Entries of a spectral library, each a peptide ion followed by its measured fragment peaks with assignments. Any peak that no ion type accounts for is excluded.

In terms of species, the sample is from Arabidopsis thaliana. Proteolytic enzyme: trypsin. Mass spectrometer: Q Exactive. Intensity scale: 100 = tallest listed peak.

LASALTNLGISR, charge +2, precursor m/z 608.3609
432.262 / 18% <y4>
545.344 / 11% <y5>
642.362 / 6% <y6-NH3>
659.384 / 31% <y6>
742.412 / 9% <y7-H2O>
760.432 / 100% <y7>
873.525 / 57% <y8>
944.558 / 30% <y9>
1031.593 / 92% <y10>
1102.616 / 22% <y11>
ID confidence: almost certain

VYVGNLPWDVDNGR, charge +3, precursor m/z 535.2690
346.181 / 45% <y3>
399.168 / 19% <internal-PWD>
461.210 / 30% <y4>
533.278 / 10% <b5>
560.281 / 61% <y5>
646.361 / 11% <b6>
675.307 / 100% <y6>
861.389 / 67% <y7>
958.445 / 96% <y8>
ID confidence: almost certain